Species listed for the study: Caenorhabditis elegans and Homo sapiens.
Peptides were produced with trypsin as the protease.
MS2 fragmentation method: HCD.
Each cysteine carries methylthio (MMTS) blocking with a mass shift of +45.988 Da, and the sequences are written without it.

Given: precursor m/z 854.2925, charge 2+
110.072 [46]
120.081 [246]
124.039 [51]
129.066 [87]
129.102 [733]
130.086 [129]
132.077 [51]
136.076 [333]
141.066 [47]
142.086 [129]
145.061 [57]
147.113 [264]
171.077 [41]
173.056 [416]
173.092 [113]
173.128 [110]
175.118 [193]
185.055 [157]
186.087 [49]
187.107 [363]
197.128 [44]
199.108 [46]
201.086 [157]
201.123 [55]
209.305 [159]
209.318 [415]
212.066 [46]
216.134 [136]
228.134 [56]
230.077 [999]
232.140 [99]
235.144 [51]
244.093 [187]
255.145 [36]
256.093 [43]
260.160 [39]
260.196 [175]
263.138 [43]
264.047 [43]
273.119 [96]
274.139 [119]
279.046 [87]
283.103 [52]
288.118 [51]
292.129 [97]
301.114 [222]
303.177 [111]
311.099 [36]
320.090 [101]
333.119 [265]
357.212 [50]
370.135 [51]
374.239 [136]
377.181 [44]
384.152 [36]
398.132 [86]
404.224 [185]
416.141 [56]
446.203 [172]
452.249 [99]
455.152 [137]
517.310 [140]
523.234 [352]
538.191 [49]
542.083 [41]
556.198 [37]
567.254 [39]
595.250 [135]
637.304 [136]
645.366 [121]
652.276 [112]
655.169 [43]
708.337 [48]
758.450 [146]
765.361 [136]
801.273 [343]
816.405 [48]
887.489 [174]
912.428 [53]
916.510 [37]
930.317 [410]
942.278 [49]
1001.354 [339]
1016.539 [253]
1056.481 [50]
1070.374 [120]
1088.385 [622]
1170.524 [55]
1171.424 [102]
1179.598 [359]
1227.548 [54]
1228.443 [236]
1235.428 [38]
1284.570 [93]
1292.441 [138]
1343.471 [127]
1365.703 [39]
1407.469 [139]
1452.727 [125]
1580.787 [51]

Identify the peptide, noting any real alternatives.
DGGADGM(+15.99)SAECECNIK
Match confidence: 99%
Alternative assignments: n/a

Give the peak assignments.
129.102 y1-18
130.086 y1-17
145.061 a2
147.113 y1
173.056 b2
186.087 int. GGA
212.066 b3-18
230.077 b3
244.093 int. GAD
260.196 y2
273.119 a4
283.103 b4-18
288.118 int. SAE
301.114 b4
320.090 int. DGM(+15.99)
357.212 y3-17
374.239 y3
398.132 b5-18
416.141 b5
455.152 b6-18
523.234 y4
542.083 int. CECN
556.198 b7-64
652.276 y5
801.273 y6
930.317 y7
1001.354 y8
1070.374 y9-18
1088.385 y9
1171.424 y10-64
1228.443 y11-64
1235.428 y10
1292.441 y11
1343.471 y12-64
1407.469 y12

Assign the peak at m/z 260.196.
Ion: y2. m/z: 260.196. Corresponds to the last 2 residues (IK), charge 1+.

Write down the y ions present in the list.
y1, y2, y3, y4, y5, y6, y7, y8, y9, y10, y11 and y12.

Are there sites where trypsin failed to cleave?
Zero.